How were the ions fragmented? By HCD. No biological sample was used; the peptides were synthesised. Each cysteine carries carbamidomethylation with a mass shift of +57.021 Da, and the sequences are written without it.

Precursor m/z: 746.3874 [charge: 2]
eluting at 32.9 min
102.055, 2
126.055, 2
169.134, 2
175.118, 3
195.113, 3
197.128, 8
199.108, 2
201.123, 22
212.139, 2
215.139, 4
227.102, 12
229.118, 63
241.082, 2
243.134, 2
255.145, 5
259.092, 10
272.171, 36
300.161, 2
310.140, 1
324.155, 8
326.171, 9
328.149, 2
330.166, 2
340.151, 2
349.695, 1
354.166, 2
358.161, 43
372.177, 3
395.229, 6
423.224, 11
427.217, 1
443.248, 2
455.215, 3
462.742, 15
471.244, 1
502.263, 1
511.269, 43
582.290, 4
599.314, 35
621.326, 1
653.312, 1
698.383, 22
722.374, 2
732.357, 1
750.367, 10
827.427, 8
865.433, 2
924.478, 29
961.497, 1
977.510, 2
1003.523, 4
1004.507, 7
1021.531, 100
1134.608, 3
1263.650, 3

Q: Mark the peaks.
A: 175.118 (y1 +R), 272.171 (y2 +P), 502.263 (y4 +TE), 599.314 (y5 +P), 698.383 (y6 +V), 349.695 (y6++), 827.427 (y7 +E), 924.478 (y8 +P), 462.742 (y8++), 1021.531 (y9 +P), 511.269 (y9++), 1134.608 (y10 +I), 1263.650 (y11 +E), 229.118 (b2 +VE), 358.161 (b3 +E), 471.244 (b4 +I), 255.145 (y2-NH3), 582.290 (y5-NH3), 1003.523 (y9-H2O), 1004.507 (y9-NH3), 340.151 (b3-H2O), 201.123 (a2), 330.166 (a3), 443.248 (a4), 169.134 (int(VP-CO)), 195.113 (int(PP)), 197.128 (int(VP)), 199.108 (int(PT)), 215.139 (int(EI-CO)), 227.102 (int(PE)), 241.082 (int(EE-H2O)), 243.134 (int(EI)), 259.092 (int(EE)), 310.140 (int(PTE-H2O)), 324.155 (int(PPE)), 326.171 (int(PEV)), 328.149 (int(PTE)), 354.166 (int(EEI-H2O)), 372.177 (int(EEI)), 423.224 (int(PPEV)), 427.217 (int(EVPT)), 621.326 (int(PPEVPT)), 653.312 (int(PEVPTE)), 102.055 (imm E)

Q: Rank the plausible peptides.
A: VEEIPPEVPTEPR
Match confidence: 99%